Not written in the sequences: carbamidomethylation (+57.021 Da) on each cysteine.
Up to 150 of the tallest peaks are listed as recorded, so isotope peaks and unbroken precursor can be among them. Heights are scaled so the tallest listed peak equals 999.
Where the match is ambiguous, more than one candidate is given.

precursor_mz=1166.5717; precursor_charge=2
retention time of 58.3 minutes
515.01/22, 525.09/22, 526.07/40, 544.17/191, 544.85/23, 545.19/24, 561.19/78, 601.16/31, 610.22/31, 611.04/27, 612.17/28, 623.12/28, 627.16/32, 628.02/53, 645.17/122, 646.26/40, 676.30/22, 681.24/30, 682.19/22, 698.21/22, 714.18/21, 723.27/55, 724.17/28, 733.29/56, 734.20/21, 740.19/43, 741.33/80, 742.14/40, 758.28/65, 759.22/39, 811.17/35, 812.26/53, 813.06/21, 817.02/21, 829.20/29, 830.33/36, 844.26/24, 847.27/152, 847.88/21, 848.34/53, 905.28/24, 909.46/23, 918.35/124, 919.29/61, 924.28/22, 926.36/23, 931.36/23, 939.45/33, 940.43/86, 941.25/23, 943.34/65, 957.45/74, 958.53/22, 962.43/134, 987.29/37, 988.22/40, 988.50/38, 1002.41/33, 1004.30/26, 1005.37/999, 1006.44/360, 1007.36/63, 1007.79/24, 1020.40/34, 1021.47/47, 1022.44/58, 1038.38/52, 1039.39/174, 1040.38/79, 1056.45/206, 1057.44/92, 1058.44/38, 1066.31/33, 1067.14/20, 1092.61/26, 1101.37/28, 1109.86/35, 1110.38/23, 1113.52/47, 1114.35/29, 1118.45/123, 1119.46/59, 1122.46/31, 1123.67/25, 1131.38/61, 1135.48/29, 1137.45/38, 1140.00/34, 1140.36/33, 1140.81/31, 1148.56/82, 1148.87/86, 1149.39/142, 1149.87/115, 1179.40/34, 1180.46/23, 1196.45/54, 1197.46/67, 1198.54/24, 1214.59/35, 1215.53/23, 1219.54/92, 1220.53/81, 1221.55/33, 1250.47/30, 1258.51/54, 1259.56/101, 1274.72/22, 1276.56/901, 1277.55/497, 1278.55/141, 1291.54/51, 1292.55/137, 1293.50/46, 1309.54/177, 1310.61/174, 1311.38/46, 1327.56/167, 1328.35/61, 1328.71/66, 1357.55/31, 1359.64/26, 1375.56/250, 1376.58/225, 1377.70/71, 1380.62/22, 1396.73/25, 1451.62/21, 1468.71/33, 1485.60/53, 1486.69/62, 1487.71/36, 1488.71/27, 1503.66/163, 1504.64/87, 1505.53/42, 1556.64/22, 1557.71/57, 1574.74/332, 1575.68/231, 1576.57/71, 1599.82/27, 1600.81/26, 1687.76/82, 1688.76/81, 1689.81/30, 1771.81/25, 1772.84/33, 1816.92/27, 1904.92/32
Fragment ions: 561.19 (y_5), 676.30 (y_6), 733.29 (y_7), 847.27 (y_8), 918.35 (y_9), 1005.37 (y_10), 1118.45 (y_11), 1219.54 (y_12), 1276.56 (y_13), 1375.56 (y_14), 1503.66 (y_15), 1574.74 (y_16), 1687.76 (y_17), 645.17 (b_6), 758.28 (b_7), 957.45 (b_9), 1056.45 (b_10), 1113.52 (b_11), 1214.59 (b_12), 1327.56 (b_13), 1771.81 (b_18), 544.17 (y_5-NH3), 1258.51 (y_13-H2O), 1259.56 (y_13-NH3), 1357.55 (y_14-H2O), 1556.64 (y_16-H2O), 1557.71 (y_16-NH3), 627.16 (b_6-H2O), 740.19 (b_7-H2O), 741.33 (b_7-NH3), 812.26 (b_8-NH3), 939.45 (b_9-H2O), 940.43 (b_9-NH3), 1038.38 (b_10-H2O), 1039.39 (b_10-NH3), 1196.45 (b_12-H2O), 1197.46 (b_12-NH3), 1309.54 (b_13-H2O), 1468.71 (b_15-NH3), 646.26 (b_6 iso1), 734.20 (y_7 iso1), 742.14 (b_7-NH3 iso1), 759.22 (b_7 iso1), 813.06 (b_8-NH3 iso1), 919.29 (y_9 iso1), 941.25 (b_9-NH3 iso1), 958.53 (b_9 iso1), 1006.44 (y_10 iso1), 1040.38 (b_10-NH3 iso1), 1057.44 (b_10 iso1), 1114.35 (b_11 iso1), 1119.46 (y_11 iso1), 1198.54 (b_12-NH3 iso1), 1215.53 (b_12 iso1), 1220.53 (y_12 iso1), 1277.55 (y_13 iso1), 1376.58 (y_14 iso1), 1504.64 (y_15 iso1), 1575.68 (y_16 iso1), 1688.76 (y_17 iso1), 1772.84 (b_18 iso1)
Ranked matches:
1. ISNNSEIAQVGTISANGDSEIGR (near certain, 99%)
Elemental formula: C94H158N30O39; Calculated mass: 2331.1302 Da; Error: -0.6 ppm; Matched intensity: 67%; Source protein: Chaperonin GroEL (groL, A0A7Y2W4X6); Neutral mass: 2331.129 Da

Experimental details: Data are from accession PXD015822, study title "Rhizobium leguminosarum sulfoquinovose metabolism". Material from Rhizobium cf. leguminosarum was analysed. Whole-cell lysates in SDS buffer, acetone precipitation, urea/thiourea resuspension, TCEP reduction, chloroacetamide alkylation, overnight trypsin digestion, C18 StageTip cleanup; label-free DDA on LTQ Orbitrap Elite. Experimental condition: material: whole cell lysate; treatment: sulfoquinovose. Proteolysis: trypsin. Which instrument and fragmentation? LTQ Orbitrap Elite and CID. Fragment m/z values are accurate only to about 0.5.